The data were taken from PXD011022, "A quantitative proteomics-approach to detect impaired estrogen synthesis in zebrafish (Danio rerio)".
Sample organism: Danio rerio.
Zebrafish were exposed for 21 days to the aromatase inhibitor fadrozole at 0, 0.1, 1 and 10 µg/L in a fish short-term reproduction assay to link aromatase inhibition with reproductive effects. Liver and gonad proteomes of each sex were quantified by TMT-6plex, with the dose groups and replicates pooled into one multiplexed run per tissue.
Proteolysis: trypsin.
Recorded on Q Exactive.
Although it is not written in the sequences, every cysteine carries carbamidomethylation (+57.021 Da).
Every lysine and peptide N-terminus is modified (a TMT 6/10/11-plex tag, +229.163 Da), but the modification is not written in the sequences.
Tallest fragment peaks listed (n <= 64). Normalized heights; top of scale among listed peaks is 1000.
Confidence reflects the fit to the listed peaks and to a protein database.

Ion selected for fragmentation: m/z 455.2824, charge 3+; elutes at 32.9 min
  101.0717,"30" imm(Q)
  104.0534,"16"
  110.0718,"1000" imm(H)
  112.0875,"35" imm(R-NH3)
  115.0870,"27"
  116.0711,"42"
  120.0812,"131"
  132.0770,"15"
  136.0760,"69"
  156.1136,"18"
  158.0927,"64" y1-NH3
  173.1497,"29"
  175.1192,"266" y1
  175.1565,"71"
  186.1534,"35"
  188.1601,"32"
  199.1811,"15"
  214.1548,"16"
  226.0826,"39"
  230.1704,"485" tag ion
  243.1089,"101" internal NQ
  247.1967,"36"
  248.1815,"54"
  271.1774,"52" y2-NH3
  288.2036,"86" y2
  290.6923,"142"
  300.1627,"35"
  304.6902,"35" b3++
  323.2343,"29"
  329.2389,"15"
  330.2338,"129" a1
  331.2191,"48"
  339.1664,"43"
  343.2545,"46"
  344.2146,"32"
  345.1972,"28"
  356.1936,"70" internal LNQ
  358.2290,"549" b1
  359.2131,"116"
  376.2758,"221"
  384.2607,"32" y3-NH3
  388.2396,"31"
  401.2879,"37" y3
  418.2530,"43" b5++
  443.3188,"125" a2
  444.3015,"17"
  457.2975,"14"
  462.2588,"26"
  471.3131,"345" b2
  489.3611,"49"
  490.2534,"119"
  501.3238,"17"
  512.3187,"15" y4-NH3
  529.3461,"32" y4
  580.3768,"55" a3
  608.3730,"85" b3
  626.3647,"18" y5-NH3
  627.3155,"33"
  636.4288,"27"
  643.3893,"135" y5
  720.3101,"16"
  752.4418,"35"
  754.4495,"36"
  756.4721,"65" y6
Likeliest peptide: QLHLNQLIR
Posterior probability: 99%
Precursor mass error: -3.3 ppm; Backbone bonds with an ion: 8 of 8; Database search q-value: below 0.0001; Source protein: DNA replication licensing factor MCM2 (mcm2, A0A0R4IF65); Protein positions: 287-295; Order taken from the database: none